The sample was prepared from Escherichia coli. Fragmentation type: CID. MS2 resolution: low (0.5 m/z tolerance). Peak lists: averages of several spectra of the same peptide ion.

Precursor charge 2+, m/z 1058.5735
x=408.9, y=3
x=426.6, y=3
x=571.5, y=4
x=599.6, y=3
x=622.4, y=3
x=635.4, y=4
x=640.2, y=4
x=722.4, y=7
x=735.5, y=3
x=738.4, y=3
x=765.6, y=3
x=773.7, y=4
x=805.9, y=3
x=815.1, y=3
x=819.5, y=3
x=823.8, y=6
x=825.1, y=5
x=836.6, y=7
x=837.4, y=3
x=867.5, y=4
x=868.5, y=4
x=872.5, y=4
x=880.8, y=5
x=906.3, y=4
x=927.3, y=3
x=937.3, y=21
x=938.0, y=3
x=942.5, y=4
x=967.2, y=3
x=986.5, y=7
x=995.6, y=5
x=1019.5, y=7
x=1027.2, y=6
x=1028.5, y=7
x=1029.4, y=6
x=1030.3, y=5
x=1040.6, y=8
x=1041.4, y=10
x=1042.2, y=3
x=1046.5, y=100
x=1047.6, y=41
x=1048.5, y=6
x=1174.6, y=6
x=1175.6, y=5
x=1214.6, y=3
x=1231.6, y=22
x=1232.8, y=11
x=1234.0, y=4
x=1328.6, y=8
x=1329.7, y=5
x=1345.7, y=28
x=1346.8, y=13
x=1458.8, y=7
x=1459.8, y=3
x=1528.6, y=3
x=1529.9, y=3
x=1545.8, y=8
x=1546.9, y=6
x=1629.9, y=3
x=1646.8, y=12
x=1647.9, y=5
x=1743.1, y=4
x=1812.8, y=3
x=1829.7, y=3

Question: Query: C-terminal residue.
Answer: Arginine (R).

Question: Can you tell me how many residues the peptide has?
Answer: 20 residues.

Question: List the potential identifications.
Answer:
* AGDIITSLNGKPLNSFAELR - high, 99%

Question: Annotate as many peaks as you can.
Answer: 635.4 is y5 | 640.2 is b7-H2O | 722.4 is y6 | 867.5 is b9-H2O | 868.5 is b9-NH3 | 937.3 is y17++ | 942.5 is b10 | 1028.5 is y9-H2O | 1046.5 is y9 | 1047.6 is y9 isotope | 1174.6 is y10 | 1175.6 is y10 isotope | 1214.6 is y11-NH3 | 1231.6 is y11 | 1328.6 is y12-NH3 | 1329.7 is y12-NH3 isotope | 1345.7 is y12 | 1346.8 is y12 isotope | 1458.8 is y13 | 1459.8 is y13 isotope | 1545.8 is y14 | 1546.9 is y14 isotope | 1629.9 is y15-NH3 | 1646.8 is y15 | 1647.9 is y15 isotope

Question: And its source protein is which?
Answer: Periplasmic pH-dependent serine endoprotease DegQ (degQ, P39099), residues 310 to 329.

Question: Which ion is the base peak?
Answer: The ion y9 gives the peak at m/z 1046.5; it corresponds to the last 9 residues (PLNSFAELR), charge 1+.

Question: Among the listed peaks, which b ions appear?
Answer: b10.

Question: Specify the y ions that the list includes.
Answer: y5, y6, y9, y10, y11, y12, y13, y14, y15 and y17.